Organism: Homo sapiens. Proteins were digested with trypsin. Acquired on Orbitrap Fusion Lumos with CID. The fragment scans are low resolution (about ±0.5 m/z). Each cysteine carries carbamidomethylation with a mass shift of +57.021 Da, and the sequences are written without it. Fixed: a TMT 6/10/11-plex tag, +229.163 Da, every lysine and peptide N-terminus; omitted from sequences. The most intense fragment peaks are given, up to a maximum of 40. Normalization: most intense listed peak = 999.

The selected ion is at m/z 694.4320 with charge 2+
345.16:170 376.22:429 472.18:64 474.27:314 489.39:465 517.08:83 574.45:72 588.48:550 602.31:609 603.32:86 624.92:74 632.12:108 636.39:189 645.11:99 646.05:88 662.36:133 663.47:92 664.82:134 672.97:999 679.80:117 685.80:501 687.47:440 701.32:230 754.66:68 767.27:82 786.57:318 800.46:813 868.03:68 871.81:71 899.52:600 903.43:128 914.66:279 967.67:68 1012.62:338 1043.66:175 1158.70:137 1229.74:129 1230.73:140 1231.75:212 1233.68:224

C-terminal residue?
That is lysine (K).

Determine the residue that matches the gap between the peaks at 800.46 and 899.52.
They sit 99.06 apart, and that matches valine (V) (residue mass 99.07).

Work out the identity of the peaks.
376.22 is y1 +K, 489.39 is y2 +I, 588.48 is y3 +V, 687.47 is y4 +V, 786.57 is y5 +V, 914.66 is y6 +Q, 1043.66 is y7 +E, 345.16 is b1 +D, 474.27 is b2 +E, 602.31 is b3 +Q, 701.32 is b4 +V, 800.46 is b5 +V, 899.52 is b6 +V, 1012.62 is b7 +I, 574.45 is a3, 685.80 is p-18^2+, 603.32 is b3 M+1

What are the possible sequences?
DEQVVVIK
ID confidence: confident, 99%
Other candidates: none

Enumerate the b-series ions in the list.
b1, b2, b3, b4, b5, b6 and b7.

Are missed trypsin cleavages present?
No site was missed.